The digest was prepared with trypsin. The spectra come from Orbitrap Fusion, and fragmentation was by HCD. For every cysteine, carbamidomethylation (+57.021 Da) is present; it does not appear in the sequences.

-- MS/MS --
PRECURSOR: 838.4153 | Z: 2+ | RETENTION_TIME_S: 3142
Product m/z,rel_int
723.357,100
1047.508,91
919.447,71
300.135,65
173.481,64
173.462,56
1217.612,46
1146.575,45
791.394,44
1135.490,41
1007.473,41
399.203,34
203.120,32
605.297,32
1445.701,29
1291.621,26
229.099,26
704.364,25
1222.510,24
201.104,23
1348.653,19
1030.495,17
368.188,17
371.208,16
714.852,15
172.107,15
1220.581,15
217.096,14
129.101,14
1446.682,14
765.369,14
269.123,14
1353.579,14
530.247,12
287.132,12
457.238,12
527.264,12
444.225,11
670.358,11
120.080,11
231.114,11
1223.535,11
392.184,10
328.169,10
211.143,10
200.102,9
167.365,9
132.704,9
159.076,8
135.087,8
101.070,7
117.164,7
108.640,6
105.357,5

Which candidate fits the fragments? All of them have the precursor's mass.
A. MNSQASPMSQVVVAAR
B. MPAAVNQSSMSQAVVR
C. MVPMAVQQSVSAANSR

The answer is C.

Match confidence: 0.99
Assigned peaks:
| m/z | ion |
|---|---|
| 723.357 | y14++ |
| 1047.508 | y10+ |
| 919.447 | y9+ |
| 300.135 | int. PMA |
| 1217.612 | y12+ |
| 1146.575 | y11+ |
| 791.394 | y8+ |
| 399.203 | int. VPMA |
| 203.120 | a2+ |
| 605.297 | y6+ |
| 1445.701 | y14+ |
| 229.099 | int. PM |
| 704.364 | y7+ |
| 201.104 | int. PM-CO |
| 1348.653 | y13+ |
| 530.247 | b5+ |
| 527.264 | int. PMAVQ |
| 231.114 | b2+ |
| 328.169 | b3+ |
| 159.076 | int. SA |
| 101.070 | immonium Q |